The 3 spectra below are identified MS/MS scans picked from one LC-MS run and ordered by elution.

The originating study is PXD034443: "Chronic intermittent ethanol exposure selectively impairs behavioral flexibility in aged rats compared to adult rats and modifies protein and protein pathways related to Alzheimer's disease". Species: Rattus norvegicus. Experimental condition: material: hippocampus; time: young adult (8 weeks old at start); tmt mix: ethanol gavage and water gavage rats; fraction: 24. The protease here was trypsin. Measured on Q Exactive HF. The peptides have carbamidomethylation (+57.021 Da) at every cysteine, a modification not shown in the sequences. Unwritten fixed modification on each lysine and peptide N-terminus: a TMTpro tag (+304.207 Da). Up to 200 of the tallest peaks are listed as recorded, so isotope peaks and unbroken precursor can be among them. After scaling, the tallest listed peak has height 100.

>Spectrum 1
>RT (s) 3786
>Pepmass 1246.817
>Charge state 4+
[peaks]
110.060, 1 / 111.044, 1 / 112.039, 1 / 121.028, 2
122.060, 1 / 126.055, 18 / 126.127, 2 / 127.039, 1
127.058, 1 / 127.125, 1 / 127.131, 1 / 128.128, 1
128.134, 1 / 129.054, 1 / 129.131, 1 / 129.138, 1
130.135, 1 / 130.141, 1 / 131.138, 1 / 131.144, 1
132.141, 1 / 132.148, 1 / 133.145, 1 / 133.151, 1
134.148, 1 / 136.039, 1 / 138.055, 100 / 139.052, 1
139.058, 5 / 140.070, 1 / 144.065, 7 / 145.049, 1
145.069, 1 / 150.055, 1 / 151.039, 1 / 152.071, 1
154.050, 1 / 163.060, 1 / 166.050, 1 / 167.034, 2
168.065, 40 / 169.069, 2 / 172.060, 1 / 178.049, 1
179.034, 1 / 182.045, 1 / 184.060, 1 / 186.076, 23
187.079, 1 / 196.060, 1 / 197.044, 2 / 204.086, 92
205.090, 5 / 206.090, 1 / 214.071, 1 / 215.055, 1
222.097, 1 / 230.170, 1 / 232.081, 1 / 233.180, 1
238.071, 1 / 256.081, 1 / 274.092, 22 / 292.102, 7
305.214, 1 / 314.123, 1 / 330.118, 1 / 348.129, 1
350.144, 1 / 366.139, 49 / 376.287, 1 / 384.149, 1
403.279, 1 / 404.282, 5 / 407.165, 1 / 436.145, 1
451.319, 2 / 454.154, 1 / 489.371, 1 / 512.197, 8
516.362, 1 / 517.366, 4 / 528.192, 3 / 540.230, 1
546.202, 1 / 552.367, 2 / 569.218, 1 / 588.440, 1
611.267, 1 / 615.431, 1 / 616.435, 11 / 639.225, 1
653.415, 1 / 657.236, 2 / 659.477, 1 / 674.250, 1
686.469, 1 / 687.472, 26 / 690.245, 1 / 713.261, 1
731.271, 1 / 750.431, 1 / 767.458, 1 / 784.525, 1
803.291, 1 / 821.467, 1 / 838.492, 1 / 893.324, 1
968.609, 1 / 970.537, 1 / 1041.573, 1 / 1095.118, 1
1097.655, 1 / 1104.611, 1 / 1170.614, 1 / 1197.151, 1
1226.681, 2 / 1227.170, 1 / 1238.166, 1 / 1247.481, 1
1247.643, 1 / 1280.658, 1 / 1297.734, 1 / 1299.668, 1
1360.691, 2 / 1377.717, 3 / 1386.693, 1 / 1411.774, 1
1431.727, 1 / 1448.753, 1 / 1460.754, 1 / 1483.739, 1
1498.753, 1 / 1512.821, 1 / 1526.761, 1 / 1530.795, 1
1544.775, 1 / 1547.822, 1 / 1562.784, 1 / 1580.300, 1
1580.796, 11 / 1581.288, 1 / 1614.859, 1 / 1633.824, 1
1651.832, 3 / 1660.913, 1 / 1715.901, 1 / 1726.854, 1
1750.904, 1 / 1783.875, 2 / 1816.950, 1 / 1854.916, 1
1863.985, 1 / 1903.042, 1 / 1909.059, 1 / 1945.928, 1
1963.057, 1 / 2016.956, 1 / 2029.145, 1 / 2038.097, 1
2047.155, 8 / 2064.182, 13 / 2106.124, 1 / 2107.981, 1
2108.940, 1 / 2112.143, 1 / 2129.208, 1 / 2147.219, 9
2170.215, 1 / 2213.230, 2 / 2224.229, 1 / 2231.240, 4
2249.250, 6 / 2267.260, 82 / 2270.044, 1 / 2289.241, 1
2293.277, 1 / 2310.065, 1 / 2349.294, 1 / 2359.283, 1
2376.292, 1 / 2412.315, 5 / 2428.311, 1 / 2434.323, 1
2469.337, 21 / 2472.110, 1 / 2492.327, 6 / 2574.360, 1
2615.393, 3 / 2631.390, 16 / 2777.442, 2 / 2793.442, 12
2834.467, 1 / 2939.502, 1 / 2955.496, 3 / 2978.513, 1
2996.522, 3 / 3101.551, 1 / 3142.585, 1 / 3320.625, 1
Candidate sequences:
- VLVAPPSEEAN(+2919.04)TTK isolated at M+1 [good, 90%]
Fragment assignments: 451.319 y1 | 552.367 y2 | 653.415 y3 | 1377.717 y10 | 404.282 b1 | 517.366 b2 | 616.435 b3 | 687.472 b4 | 1360.691 y10-NH3 | 659.477 a4 | 138.055 oxonium HexNAc fragment | 144.065 oxonium HexNAc fragment | 168.065 oxonium HexNAc-2H2O | 186.076 oxonium HexNAc-H2O | 204.086 oxonium HexNAc | 274.092 oxonium NeuAc-H2O | 292.102 oxonium NeuAc | 366.139 oxonium HexHexNAc | 512.197 oxonium HexHexNAcFuc | 528.192 oxonium Hex2HexNAc | 657.236 oxonium HexHexNAcNeuAc | 2064.182 Y0 | 2267.260 Y1 | 540.230 internal PPSEE | 611.267 internal PPSEEA | 305.214 whole tag | 126.127 reporter | 127.125 reporter | 127.131 reporter | 128.128 reporter | 128.134 reporter | 129.131 reporter | 129.138 reporter | 130.135 reporter | 130.141 reporter | 131.138 reporter | 131.144 reporter | 132.141 reporter | 132.148 reporter | 133.145 reporter | 133.151 reporter | 134.148 reporter | 139.058 oxonium HexNAc fragment 13C | 145.069 oxonium HexNAc fragment 13C | 169.069 oxonium HexNAc-2H2O 13C | 187.079 oxonium HexNAc-H2O 13C | 205.090 oxonium HexNAc 13C | 206.090 oxonium HexNAc 13C2

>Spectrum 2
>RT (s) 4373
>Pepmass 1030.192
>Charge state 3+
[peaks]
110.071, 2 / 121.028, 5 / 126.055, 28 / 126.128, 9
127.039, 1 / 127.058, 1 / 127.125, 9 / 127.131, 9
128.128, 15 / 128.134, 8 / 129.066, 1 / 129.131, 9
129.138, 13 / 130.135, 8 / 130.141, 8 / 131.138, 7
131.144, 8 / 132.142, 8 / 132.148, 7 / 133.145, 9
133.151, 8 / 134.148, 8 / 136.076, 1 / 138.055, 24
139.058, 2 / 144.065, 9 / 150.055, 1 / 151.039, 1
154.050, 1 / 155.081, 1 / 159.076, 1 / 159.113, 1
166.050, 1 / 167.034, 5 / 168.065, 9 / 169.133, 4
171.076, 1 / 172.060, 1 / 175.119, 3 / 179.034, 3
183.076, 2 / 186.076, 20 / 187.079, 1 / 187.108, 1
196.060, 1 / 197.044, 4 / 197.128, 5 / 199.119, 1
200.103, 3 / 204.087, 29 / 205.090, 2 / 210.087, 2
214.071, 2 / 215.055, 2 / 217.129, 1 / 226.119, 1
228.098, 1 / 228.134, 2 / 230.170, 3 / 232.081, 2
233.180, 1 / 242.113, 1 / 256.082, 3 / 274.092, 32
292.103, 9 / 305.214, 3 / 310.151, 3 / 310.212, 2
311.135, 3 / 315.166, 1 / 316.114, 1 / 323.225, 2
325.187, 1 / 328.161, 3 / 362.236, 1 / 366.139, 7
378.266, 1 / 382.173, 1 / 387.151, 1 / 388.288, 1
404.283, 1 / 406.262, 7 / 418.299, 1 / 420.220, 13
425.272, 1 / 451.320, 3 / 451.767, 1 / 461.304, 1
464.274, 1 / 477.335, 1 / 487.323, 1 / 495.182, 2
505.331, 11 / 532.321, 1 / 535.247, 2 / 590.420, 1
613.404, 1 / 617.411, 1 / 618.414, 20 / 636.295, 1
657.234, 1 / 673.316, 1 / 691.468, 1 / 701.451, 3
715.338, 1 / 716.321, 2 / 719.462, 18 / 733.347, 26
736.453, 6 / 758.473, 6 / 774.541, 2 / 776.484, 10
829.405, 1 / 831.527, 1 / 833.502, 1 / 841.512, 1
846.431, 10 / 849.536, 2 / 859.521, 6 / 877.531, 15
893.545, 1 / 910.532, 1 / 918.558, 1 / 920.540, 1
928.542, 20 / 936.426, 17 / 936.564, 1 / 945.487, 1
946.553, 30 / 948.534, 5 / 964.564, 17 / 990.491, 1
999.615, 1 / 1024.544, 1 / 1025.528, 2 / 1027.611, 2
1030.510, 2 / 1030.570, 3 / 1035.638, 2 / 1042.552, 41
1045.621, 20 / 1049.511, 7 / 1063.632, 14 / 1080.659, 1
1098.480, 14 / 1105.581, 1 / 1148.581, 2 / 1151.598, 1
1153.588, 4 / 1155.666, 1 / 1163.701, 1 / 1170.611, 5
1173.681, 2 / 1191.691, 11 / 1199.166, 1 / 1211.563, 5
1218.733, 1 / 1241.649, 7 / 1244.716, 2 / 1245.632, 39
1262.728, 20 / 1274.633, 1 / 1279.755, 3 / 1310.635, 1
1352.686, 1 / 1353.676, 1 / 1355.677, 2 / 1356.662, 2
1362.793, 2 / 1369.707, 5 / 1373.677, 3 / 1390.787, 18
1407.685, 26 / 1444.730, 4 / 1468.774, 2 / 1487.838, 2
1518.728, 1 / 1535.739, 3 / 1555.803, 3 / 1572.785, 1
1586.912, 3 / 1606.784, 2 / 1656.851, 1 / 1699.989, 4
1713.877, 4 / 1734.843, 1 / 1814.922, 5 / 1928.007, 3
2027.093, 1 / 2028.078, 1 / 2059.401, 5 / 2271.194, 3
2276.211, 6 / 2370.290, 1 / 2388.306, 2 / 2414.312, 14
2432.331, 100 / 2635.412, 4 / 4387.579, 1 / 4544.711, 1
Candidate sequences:
- TVLTGTSVQAQPVLPTDSASR, carrying O-linked sugar of composition HexNAc1Hex1NeuAc1 (+656.228 Da) at an undetermined site [good, 90%]
Fragment assignments: 175.119 y1 | 420.220 y4 | 535.247 y5 | 733.347 y7 | 846.431 y8 | 1042.552 y10 | 1170.611 y11 | 1241.649 y12 | 1369.707 y13 | 1468.774 y14 | 1555.803 y15 | 1713.877 y17 | 1814.922 y18 | 1928.007 y19 | 406.262 b1 | 505.331 b2 | 618.414 b3 | 719.462 b4 | 776.484 b5 | 877.531 b6 | 964.564 b7 | 1063.632 b8 | 1191.691 b9 | 1262.728 b10 | 1390.787 b11 | 1487.838 b12 | 1586.912 b13 | 1699.989 b14 | 716.321 y7-NH3 | 1025.528 y10-NH3 | 1153.588 y11-NH3 | 701.451 b4-H2O | 758.473 b5-H2O | 859.521 b6-H2O | 946.553 b7-H2O | 1045.621 b8-H2O | 1173.681 b9-H2O | 1244.716 b10-H2O | 691.468 a4 | 849.536 a6 | 936.564 a7 | 1035.638 a8 | 1163.701 a9 | 1362.793 a11 | 138.055 oxonium HexNAc fragment | 144.065 oxonium HexNAc fragment | 168.065 oxonium HexNAc-2H2O | 186.076 oxonium HexNAc-H2O | 204.087 oxonium HexNAc | 274.092 oxonium NeuAc-H2O | 292.103 oxonium NeuAc | 366.139 oxonium HexHexNAc | 2432.331 Y0 | 2635.412 Y1 | 159.076 internal TG | 159.113 internal SV-CO | 169.133 internal PV-CO | 187.108 internal SV | 197.128 internal PV | 200.103 internal QA | 226.119 internal QP | 228.134 internal VQ | 310.212 internal PVL | 315.166 internal SVQ | 325.187 internal QPV | 328.161 internal QAQ | 305.214 whole tag | 126.128 reporter | 127.125 reporter | 127.131 reporter | 128.128 reporter | 128.134 reporter | 129.131 reporter | 129.138 reporter | 130.135 reporter | 130.141 reporter | 131.138 reporter | 131.144 reporter | 132.142 reporter | 132.148 reporter | 133.145 reporter | 133.151 reporter | 134.148 reporter | 139.058 oxonium HexNAc fragment 13C | 187.079 oxonium HexNAc-H2O 13C | 205.090 oxonium HexNAc 13C

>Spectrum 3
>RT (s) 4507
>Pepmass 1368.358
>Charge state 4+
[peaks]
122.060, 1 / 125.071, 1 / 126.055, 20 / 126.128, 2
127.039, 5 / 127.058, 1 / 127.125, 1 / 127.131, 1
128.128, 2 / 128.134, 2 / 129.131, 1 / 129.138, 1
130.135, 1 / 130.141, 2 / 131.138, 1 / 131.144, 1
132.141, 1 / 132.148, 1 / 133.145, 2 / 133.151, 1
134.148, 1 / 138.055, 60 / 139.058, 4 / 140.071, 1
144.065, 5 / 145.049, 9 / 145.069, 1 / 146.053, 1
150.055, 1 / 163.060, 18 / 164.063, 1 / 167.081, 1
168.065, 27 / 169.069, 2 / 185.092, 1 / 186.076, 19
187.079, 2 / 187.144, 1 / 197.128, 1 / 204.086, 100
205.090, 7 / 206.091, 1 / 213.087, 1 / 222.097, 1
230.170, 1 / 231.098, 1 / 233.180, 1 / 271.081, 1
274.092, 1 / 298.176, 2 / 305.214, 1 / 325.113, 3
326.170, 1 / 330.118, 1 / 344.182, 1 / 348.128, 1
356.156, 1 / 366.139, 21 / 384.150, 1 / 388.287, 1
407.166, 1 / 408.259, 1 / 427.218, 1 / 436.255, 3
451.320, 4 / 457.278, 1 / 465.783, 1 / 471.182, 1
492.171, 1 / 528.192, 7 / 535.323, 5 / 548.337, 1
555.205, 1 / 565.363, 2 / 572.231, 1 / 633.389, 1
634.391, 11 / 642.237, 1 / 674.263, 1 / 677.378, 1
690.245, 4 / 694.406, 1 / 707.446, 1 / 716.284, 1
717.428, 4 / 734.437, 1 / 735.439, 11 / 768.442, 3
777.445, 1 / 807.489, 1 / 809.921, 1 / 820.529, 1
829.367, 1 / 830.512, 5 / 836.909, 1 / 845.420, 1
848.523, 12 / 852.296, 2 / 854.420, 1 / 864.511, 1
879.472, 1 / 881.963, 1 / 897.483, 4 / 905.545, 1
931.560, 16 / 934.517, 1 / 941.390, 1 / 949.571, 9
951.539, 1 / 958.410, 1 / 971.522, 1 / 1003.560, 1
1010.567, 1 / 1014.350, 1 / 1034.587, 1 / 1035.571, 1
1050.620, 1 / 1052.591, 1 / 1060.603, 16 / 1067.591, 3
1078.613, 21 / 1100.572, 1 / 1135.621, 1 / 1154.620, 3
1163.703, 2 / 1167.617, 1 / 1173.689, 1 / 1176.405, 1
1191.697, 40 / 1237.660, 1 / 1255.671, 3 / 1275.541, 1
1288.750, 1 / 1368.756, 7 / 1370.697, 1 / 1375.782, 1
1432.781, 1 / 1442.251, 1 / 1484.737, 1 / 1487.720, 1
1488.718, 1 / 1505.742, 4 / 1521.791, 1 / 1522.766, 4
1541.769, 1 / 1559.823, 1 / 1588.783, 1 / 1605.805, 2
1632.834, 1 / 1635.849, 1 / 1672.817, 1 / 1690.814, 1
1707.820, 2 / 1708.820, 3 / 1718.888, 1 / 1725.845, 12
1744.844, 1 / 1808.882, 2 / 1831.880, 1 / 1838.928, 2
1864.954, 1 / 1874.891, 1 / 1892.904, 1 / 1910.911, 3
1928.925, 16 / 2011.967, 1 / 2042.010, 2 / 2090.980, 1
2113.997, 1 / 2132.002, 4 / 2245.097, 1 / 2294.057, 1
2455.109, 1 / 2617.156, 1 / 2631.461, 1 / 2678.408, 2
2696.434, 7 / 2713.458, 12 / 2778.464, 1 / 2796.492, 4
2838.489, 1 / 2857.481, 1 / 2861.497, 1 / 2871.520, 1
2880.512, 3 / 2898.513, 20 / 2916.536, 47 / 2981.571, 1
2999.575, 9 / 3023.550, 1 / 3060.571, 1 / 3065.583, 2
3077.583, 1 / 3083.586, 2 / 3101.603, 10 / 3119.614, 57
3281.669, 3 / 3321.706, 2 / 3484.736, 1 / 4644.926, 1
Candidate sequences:
- MVVTLTELPSGNDTSGLENK, glycosylated (about 2757 Da of glycan, composition uncertain) [good, 90%]
Fragment assignments: 451.320 y1 | 565.363 y2 | 694.406 y3 | 864.511 y5 | 1052.591 y7 | 1522.766 y12 | 436.255 b1 | 535.323 b2 | 634.391 b3 | 735.439 b4 | 848.523 b5 | 949.571 b6 | 1078.613 b7 | 1191.697 b8 | 1375.782 b10 | 1505.742 y12-NH3 | 717.428 b4-H2O | 830.512 b5-H2O | 931.560 b6-H2O | 1060.603 b7-H2O | 1173.689 b8-H2O | 707.446 a4 | 820.529 a5 | 1050.620 a7 | 1163.703 a8 | 138.055 oxonium HexNAc fragment | 144.065 oxonium HexNAc fragment | 168.065 oxonium HexNAc-2H2O | 186.076 oxonium HexNAc-H2O | 204.086 oxonium HexNAc | 366.139 oxonium HexHexNAc | 528.192 oxonium Hex2HexNAc | 2713.458 Y0 | 2916.536 Y1 | 3119.614 Y2 | 3281.669 Y3 | 167.081 internal PS-H2O | 185.092 internal PS | 213.087 internal TE-H2O | 231.098 internal TE | 298.176 internal LPS | 326.170 internal LTE-H2O | 344.182 internal LTE | 356.156 internal PSGN | 427.218 internal ELPS | 471.182 internal PSGND | 572.231 internal PSGNDT | 305.214 whole tag | 126.128 reporter | 127.125 reporter | 127.131 reporter | 128.128 reporter | 128.134 reporter | 129.131 reporter | 129.138 reporter | 130.135 reporter | 130.141 reporter | 131.138 reporter | 131.144 reporter | 132.141 reporter | 132.148 reporter | 133.145 reporter | 133.151 reporter | 134.148 reporter | 139.058 oxonium HexNAc fragment 13C | 145.069 oxonium HexNAc fragment 13C | 169.069 oxonium HexNAc-2H2O 13C | 187.079 oxonium HexNAc-H2O 13C | 205.090 oxonium HexNAc 13C | 206.091 oxonium HexNAc 13C2